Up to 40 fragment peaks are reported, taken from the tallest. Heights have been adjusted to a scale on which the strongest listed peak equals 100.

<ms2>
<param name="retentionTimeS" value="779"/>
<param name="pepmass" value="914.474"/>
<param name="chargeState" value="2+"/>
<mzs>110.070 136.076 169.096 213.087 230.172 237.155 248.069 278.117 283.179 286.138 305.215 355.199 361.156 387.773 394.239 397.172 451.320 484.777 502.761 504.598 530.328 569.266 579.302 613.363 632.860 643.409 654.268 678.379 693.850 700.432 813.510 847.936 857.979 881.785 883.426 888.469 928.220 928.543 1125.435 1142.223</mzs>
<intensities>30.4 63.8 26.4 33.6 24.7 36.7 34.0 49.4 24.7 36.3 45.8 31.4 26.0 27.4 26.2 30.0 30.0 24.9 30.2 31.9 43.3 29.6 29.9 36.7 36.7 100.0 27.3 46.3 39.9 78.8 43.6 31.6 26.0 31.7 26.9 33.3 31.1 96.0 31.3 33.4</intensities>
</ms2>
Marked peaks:
ion	m/z
immonium Y	136.076
y2	278.117
int(GID)	286.138
cleaved tag	305.215
b3	530.328
b4	643.409
b5	700.432
b6	813.510
b7	928.543
Likeliest peptide: (+304.21)-GPAIGIDLGTTYSC(+57.02)V
Assignment confidence: likely, 70%
Also possible: none in contention

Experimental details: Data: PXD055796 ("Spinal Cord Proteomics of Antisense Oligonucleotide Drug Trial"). Source organism: Homo sapiens. Sample conditions: run type: fraction series; material: spinal cord tissue; extract: high-pH reversed-phase peptide fraction; fraction: 86. Enzymatic digestion was performed using trypsin. These are HCD spectra acquired on Orbitrap Astral.